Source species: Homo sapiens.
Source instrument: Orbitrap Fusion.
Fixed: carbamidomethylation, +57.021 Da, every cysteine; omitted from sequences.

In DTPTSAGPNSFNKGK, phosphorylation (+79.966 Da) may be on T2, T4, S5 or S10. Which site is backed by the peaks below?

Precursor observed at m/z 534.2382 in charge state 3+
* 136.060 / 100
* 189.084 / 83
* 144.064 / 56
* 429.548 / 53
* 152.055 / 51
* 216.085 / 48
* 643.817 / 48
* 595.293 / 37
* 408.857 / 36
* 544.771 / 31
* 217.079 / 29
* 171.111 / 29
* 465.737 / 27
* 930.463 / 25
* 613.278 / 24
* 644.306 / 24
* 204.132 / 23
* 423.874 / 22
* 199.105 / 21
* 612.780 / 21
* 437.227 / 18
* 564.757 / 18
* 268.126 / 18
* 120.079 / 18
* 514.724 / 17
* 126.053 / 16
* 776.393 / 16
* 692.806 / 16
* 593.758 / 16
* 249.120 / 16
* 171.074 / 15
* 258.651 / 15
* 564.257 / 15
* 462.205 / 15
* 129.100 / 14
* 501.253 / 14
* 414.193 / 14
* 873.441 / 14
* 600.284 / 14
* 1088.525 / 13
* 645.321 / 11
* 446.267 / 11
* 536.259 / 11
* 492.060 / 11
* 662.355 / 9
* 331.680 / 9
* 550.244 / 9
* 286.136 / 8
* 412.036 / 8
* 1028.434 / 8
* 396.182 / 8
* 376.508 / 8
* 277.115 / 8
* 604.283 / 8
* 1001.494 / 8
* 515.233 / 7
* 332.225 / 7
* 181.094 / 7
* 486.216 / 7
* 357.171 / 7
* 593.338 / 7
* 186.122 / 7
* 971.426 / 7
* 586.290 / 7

The site is S10, and the peptide is written DTPTSAGPNS(+79.97)FNKGK. With the modification on S10 there is a fit to y9^2 at 514.724, y10^2 at 550.244 and y9 at 1028.434; with it on S5 there is not. ion(s): y9^2 at 514.724, y10^2 at 550.244 and y11^2 at 593.758 | fits: S10 | does not fit: T4. The ions b2 at 217.079, y9^2 at 514.724 and y13^2 at 692.806 fit S10 and not T2.

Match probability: 0.99
Peak identities: 189.084 -> a2, 643.817 -> y13-98^2, 595.293 -> y12-98^2, 544.771 -> y11-98^2, 217.079 -> b2, 171.111 -> internal-TP-28, 465.737 -> y9-98^2, 930.463 -> y9-98, 204.132 -> y2, 199.105 -> internal-TP, 437.227 -> y8-98^2, 120.079 -> imm. F, 514.724 -> y9^2, 776.393 -> y7-98, 692.806 -> y13^2, 593.758 -> y11^2, 462.205 -> y13^3, 129.100 -> y1-18, 501.253 -> y10-98^2, 414.193 -> internal-PTSAG, 873.441 -> y8-98, 1088.525 -> y11-98, 446.267 -> y4, 662.355 -> y6-98, 331.680 -> y6-98^2, 550.244 -> y10^2, 286.136 -> a3, 1028.434 -> y9, 1001.494 -> y10-98, 515.233 -> y9^2 iso1, 332.225 -> y3, 181.094 -> internal-TP-18, 486.216 -> y8^2, 357.171 -> internal-PTSA, 593.338 -> y5, 186.122 -> y2-18, 971.426 -> y8